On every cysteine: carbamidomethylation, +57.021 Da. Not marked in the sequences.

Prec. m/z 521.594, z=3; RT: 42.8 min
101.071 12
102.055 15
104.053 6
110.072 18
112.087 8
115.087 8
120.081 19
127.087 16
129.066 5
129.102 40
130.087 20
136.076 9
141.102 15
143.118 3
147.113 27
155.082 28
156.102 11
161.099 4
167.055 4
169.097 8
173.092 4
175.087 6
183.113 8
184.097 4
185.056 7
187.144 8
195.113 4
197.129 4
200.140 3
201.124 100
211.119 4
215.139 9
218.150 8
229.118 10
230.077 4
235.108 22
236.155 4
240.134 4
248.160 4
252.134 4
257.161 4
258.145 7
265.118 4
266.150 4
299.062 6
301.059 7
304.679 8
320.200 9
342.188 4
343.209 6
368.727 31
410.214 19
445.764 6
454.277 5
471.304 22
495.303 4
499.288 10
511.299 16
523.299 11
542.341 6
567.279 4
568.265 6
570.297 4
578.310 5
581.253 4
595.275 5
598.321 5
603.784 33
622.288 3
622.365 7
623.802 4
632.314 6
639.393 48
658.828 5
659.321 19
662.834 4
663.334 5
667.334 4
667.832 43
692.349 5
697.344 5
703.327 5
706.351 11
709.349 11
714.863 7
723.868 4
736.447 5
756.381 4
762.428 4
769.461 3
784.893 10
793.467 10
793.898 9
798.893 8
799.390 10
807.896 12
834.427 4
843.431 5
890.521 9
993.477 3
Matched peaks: 147.113 y1, 578.310 y5, 709.349 y6, 993.477 y8, 632.314 y10++, 667.832 y11++, 229.118 b2, 570.297 b5, 129.102 y1-H2O, 130.087 y1-NH3, 623.802 y10-NH3++, 658.828 y11-H2O++, 659.321 y11-NH3++, 201.124 a2, 342.188 internal-ANR, 104.053 M immonium, 110.072 H immonium, 112.087 R-NH3 immonium, 120.081 F immonium
Candidate sequences: {"DIANRFHMMRGSK": 0.99}
Modifications: none
Elemental formula: C65H107N23O18S2
Monoisotopic mass: 1561.7606 Da
Explained intensity: 34%
Bond coverage: 6 of 12
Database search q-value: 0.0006
Source protein: Isoleucine--tRNA ligase, mitochondrial (Iars2, Q8BIJ6)
Residues: 134-146
Species: Mus musculus
Neutral mass: 1561.760 Da
Stretches of unproven order: D1-I2, N4-R5, F6-H7, M9-S12

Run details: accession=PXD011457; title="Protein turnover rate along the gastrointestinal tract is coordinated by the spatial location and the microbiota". The biological source of the sample is Mus musculus. Experimental condition: fraction: SAX fraction pH 11. Cleaved with trypsin. Method used for fragmentation: HCD.